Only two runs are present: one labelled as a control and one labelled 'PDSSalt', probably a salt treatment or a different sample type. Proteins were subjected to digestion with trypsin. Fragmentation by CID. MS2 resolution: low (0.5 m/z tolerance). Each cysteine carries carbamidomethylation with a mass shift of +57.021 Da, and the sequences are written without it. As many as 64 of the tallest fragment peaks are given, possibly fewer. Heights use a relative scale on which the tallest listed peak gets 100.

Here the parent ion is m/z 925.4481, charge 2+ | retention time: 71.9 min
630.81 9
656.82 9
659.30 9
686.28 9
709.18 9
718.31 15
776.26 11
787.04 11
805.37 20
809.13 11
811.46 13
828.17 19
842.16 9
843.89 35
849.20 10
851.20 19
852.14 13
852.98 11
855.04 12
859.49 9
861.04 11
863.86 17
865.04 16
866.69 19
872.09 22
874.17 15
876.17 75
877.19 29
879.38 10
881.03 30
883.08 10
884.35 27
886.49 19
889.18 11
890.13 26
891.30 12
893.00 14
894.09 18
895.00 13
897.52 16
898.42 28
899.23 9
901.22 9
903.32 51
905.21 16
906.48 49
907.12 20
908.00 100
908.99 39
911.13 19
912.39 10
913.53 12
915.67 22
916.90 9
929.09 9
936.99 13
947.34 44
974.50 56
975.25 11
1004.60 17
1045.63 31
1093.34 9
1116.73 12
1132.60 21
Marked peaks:
718.31 → y8
903.32 → y11 +GGA
974.50 → y12 +A
1045.63 → y13 +A
1116.73 → y14 +A
805.37 → b8
876.17 → b9 +A
947.34 → b10 +A
1004.60 → b11 +G
1132.60 → b13 +GA
877.19 → b9 iso1
Candidates, best first: {"FTAEDVAAAAGGATAAGASLQ": "35%"}
Precursor neutral mass: 1848.882 Da